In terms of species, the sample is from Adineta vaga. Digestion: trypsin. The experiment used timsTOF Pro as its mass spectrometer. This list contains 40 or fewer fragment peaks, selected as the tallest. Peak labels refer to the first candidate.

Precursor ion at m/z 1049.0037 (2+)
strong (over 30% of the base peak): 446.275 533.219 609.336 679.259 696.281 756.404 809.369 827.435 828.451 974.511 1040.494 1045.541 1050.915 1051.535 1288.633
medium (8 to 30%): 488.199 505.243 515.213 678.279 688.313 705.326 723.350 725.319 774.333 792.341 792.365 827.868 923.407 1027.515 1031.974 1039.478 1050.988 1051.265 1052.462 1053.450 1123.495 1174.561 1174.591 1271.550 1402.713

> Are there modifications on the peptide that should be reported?
None to report.

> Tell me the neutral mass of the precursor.
Result 2095.993 Da; calc: (m/z − 1.00728) × 2.

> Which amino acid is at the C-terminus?
Arginine [R].

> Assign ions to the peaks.
- y4, 446.275
- y5, 609.336
- y6, 756.404
- y7, 827.435
- y8, 974.511
- y9, 1045.541
- y10, 1174.591
- y11, 1288.633
- b5, 533.219
- b6, 696.281
- b7, 809.369
- b8, 923.407
- b9, 1052.462
- b10, 1123.495
- b5-18, 515.213
- b6-18, 678.279
- b6-17, 679.259
- b7-17, 792.341
- parent-17^2, 1040.494
- int(NYLN), 505.243

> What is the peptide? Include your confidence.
{"TSETNYLNEAFAFYSAIR": "99%"}

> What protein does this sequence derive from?
Protein XRP2 (XAT740_LOCUS51796, A0A816DE66, Adineta ricciae), residues 475 to 492; it is shared, with other genes numbering 15.

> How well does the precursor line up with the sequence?
The calculated value is m/z 1048.9998, and the resulting error is +3.7 ppm.

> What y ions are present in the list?
y4, y5, y6, y7, y8, y9, y10 and y11.

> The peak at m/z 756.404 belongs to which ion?
The ion y6 gives the peak at m/z 756.404; it corresponds to the last 6 residues (FYSAIR), charge 1+.